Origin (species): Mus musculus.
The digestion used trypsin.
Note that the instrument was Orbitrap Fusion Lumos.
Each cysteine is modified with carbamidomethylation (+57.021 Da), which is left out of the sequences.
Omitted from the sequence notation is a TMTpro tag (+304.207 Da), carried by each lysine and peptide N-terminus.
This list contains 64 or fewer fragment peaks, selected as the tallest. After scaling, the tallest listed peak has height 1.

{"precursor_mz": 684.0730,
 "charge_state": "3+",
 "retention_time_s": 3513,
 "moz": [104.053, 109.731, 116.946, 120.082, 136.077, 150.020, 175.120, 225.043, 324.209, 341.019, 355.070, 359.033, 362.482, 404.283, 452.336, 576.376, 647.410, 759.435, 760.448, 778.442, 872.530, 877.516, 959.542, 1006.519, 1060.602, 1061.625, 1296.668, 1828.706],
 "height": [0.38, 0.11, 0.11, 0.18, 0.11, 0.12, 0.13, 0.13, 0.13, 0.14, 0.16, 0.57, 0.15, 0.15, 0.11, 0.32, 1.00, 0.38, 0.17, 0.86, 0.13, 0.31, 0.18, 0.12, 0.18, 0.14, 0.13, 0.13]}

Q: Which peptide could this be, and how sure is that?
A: VTAAMVLTSLSTSPLVR
Assignment confidence: very high, 99%
Runners-up: none

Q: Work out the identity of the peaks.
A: imm. M (104.053); y1 (175.120); b1 (404.283); b3 (576.376); b4 (647.410); y7 (759.435); b5-H2O (760.448); b5 (778.442); y8 (872.530); b6 (877.516); y9 (959.542); y10 (1060.602)

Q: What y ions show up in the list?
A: y1, y7, y8, y9 and y10.

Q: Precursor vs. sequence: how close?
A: The deviation from the calculated m/z of 684.0682 is +7.0 ppm.